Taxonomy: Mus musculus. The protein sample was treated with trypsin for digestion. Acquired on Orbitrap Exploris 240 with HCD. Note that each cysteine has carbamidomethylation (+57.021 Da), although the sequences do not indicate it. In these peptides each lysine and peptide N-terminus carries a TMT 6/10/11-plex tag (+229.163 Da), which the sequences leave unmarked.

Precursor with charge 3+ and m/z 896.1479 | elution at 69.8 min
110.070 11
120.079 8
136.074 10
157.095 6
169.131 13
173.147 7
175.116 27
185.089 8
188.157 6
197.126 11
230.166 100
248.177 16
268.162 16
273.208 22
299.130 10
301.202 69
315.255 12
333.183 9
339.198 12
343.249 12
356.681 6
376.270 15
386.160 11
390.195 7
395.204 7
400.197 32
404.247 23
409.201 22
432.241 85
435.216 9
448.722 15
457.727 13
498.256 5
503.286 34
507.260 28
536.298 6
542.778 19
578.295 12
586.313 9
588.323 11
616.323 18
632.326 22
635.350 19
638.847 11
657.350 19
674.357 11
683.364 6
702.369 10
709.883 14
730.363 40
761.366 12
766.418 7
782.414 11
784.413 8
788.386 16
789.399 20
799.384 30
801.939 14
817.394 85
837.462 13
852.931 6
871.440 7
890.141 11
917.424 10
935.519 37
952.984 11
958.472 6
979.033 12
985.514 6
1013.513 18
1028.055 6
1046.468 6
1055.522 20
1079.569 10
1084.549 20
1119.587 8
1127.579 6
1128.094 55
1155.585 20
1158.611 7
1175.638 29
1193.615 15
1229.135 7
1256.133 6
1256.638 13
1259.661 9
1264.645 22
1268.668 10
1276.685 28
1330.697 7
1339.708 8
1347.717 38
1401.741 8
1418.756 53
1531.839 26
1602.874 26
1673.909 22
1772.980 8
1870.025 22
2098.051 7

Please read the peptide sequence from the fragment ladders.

The precursor has m/z 896.1479 and charge 3+, which gives a neutral mass of 2685.422 Da.

Start at 19.018 (water plus a proton) and follow the y series from the C-terminus:
y1 175.116: +156.098 = R
y3 333.183: +158.067 = a gap, perhaps A + S, or G + T
y5 503.286: +170.103 = a gap, perhaps A + V, or G + L/I
y6 632.326: +129.040 = E
y7 761.366: +129.040 = E
y9 1175.638: +414.272 = a gap, perhaps G + K(+229.16)
y10 1276.685: +101.047 = T
y11 1347.717: +71.032 = A
y12 1418.756: +71.039 = A
y13 1531.839: +113.083 = L/I
y14 1602.874: +71.035 = A
y15 1673.909: +71.035 = A
y16 1772.980: +99.071 = V
y17 1870.025: +97.045 = P
What is left from the last y ion to MH+: 816.40 = residues left unassigned

Series: b; read from: N-terminus; start: a proton (1.007):
b1 301.202: +300.195 = A with the terminal +229.16
b2 432.241: +131.039 = M
b4 616.323: +184.082 = a gap, perhaps P + S
b5 730.363: +114.040 = N
b6 817.394: +87.031 = S
b8 1013.513: +196.119 = a gap, perhaps P + V
b9 1084.549: +71.036 = A
b10 1155.585: +71.036 = A
b11 1268.668: +113.083 = L/I
b12 1339.708: +71.040 = A

What the steps support is AM{184.082}NSPVAALAAT{414.272}EE{170.103}{158.067}R; they leave the rest open. Read L as L or I.

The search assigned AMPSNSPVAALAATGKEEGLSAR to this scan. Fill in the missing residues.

184.082 = PS (calculated 184.085)
414.272 = GK[+229.1629] (calculated 414.279)
170.103 = GL (calculated 170.106)
158.067 = SA (calculated 158.069)
Total: 2685.453 Da calculated, 2685.422 Da from the precursor.

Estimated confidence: 99%
Interpreted peaks: 175.12 [y1 +R], 333.18 [y3 +SA], 503.29 [y5 +GL], 632.33 [y6 +E], 761.37 [y7 +E], 1175.64 [y9 +GK], 588.32 [y9(2+)], 1276.69 [y10 +T], 638.85 [y10(2+)], 1347.72 [y11 +A], 1418.76 [y12 +A], 709.88 [y12(2+)], 1531.84 [y13 +L], 766.42 [y13(2+)], 1602.87 [y14 +A], 801.94 [y14(2+)], 1673.91 [y15 +A], 837.46 [y15(2+)], 1772.98 [y16 +V], 1870.03 [y17 +P], 935.52 [y17(2+)], 979.03 [y18(2+) +S], 1079.57 [y20(2+) +SN], 1128.09 [y21(2+) +P], 1193.62 [y22(2+) +M], 301.20 [b1 +A], 432.24 [b2 +M], 616.32 [b4 +PS], 730.36 [b5 +N], 817.39 [b6 +S], 1013.51 [b8 +PV], 1084.55 [b9 +A], 1155.59 [b10 +A], 1268.67 [b11 +L], 1339.71 [b12 +A], 1028.06 [b17(2+)], 1158.61 [y9-17], 1259.66 [y10-17], 1330.70 [y11-17], 1401.74 [y12-17], 1119.59 [y21-17(2+)], 799.38 [b6-18], 273.21 [a1], 404.25 [a2], 702.37 [a5], 789.40 [a6], 985.51 [a8], 890.14 [precursor-18(3+)], 157.10 [internal-PS-28], 169.13 [internal-PV-28], 185.09 [internal-PS], 197.13 [internal-PV], 268.16 [internal-PVA], 299.13 [internal-PSN], 339.20 [internal-PVAA], 386.16 [internal-PSNS], 230.17 [whole tag]